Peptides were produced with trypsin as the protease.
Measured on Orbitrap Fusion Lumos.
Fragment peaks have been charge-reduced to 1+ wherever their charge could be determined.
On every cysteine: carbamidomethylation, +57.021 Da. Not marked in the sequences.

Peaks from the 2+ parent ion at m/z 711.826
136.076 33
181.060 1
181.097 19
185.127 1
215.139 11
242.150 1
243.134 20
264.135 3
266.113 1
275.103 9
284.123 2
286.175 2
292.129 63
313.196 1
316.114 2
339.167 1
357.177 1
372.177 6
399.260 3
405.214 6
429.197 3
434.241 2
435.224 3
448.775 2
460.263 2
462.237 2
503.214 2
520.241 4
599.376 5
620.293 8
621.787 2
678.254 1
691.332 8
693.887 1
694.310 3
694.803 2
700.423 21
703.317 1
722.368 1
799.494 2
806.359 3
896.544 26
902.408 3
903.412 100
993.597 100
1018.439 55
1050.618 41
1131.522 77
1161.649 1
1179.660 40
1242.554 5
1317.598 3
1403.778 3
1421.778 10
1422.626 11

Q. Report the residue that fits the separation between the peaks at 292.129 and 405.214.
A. Observed 113.085, residue mass 113.084, matched to leucine or isoleucine (L/I).

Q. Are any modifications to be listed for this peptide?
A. Yes, the peptide carries a heavy SILAC label on K12.

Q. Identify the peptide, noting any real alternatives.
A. YQIDPDACFSAK(+8)
Estimated confidence: 0.99
Other candidates: none found

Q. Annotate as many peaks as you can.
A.
  136.076 immonium Y
  242.150 QI internal
  264.135 a2+
  275.103 b2-NH3+
  284.123 PDA internal
  292.129 b2+
  313.196 y3+
  357.177 QID internal
  405.214 b3+
  460.263 y4+
  503.214 b4-NH3+
  520.241 b4+
  620.293 y5+
  621.787 y11-NH3++
  678.254 PDACFS internal
  691.332 y6+
  703.317 prec-NH3++
  806.359 y7+
  903.412 y8+
  1018.439 y9+
  1131.522 y10+
  1242.554 y11-NH3+

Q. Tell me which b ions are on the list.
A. b2, b3 and b4.

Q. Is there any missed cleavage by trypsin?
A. No site was missed.